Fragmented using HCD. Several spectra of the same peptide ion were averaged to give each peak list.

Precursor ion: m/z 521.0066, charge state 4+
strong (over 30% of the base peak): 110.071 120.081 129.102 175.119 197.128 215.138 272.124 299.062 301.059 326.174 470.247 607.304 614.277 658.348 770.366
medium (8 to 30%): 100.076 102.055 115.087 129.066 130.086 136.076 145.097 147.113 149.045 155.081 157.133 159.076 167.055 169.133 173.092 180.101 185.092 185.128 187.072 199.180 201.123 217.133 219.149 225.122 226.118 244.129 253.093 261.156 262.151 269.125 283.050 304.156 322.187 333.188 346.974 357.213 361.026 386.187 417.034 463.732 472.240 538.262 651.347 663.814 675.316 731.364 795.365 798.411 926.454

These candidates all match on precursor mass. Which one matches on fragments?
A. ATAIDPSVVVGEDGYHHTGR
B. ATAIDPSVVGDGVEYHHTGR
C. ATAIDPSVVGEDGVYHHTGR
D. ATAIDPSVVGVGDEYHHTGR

C, ATAIDPSVVGEDGVYHHTGR. Looking at matched b and y ions, we get 12 for A, 12 for B, 14 for C and 12 for D.

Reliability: very strong
Peak annotations:
102.055 immonium E
110.071 immonium H
136.076 immonium Y
145.097 a2
155.081 b2-H2O
173.092 b2
175.119 y1
226.118 b3-H2O
244.129 b3
272.124 int DGV
304.156 y5^2
326.174 int IDP
333.188 y3
357.213 b4
463.732 y8^2
470.247 y4
472.240 b5
607.304 y5
614.277 y11^2
663.814 y12^2
770.366 y6
926.454 y8